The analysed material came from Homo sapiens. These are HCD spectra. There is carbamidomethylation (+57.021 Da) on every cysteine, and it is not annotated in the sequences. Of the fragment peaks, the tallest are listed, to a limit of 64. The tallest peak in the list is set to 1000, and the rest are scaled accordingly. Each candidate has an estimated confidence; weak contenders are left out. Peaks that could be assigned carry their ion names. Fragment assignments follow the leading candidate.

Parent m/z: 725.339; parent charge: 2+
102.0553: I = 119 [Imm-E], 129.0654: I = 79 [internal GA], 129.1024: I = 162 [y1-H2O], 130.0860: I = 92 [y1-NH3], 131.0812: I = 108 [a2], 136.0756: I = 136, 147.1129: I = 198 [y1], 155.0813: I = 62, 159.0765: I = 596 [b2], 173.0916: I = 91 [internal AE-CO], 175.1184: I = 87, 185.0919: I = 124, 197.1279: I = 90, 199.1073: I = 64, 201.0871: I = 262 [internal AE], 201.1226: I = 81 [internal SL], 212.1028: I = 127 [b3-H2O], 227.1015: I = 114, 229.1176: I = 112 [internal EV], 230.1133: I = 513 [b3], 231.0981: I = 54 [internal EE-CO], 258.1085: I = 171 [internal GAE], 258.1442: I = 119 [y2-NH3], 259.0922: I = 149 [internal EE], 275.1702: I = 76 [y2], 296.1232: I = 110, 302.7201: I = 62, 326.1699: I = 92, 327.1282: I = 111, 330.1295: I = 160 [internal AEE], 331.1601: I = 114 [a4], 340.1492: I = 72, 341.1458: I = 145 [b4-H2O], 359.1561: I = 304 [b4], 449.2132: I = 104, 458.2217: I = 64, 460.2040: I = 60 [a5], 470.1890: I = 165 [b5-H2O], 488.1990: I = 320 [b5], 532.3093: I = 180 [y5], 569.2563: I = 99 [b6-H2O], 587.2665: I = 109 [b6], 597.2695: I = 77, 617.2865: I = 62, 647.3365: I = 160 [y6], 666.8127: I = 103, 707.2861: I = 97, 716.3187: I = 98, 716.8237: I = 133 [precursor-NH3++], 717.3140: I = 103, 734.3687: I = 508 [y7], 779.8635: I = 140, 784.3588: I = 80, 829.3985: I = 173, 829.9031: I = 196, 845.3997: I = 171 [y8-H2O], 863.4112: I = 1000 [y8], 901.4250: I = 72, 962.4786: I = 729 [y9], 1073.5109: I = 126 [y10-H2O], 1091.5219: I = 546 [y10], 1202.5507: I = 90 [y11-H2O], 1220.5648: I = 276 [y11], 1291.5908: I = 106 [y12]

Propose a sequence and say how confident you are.
TGAEEVESN(+0.98)GSLQK - 0.99